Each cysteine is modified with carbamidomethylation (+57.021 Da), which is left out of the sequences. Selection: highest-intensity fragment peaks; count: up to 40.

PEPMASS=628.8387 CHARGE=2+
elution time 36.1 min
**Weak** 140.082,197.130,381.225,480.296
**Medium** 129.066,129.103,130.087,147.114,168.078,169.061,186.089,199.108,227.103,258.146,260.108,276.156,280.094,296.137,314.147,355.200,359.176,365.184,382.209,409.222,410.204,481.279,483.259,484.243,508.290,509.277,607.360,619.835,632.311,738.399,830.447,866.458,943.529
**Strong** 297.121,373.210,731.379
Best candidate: QGQLVVMQPEK (99%)
Modified residues: none | Formula: C54H93N15O17S | Precursor mass error: +2.7 ppm | Intensity explained: 91% | Bond coverage: 8 of 10 | From protein: Protein disulfide-isomerase A4 (PDIA4, P13667) | Protein's organism: Homo sapiens | Neutral mass: 1255.663 Da | Residues the ladder does not order: Q1-G2, M7-Q8
Peak annotations:
y1 +K	147.114
y2 +E	276.156
y3 +P	373.210
y5 +MQ	632.311
y6 +V	731.379
y7 +V	830.447
y8 +L	943.529
b2 +QG	186.089
b3 +Q	314.147
y1-H2O	129.103
y1-NH3	130.087
y2-H2O	258.146
y3-H2O	355.200
y4-H2O	483.259
y4-NH3	484.243
b2-H2O	168.078
b2-NH3	169.061
b3-H2O	296.137
b3-NH3	297.121
b4-H2O	409.222
b4-NH3	410.204
b5-H2O	508.290
b5-NH3	509.277
b6-H2O	607.360
b7-H2O	738.399
b8-H2O	866.458
precursor-H2O++	619.835
int(PE-CO)	199.108
int(PE)	227.103
int(MQ)	260.108
int(VMQ)	359.176

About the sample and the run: The material is from Homo sapiens. Fragmentation | HCD.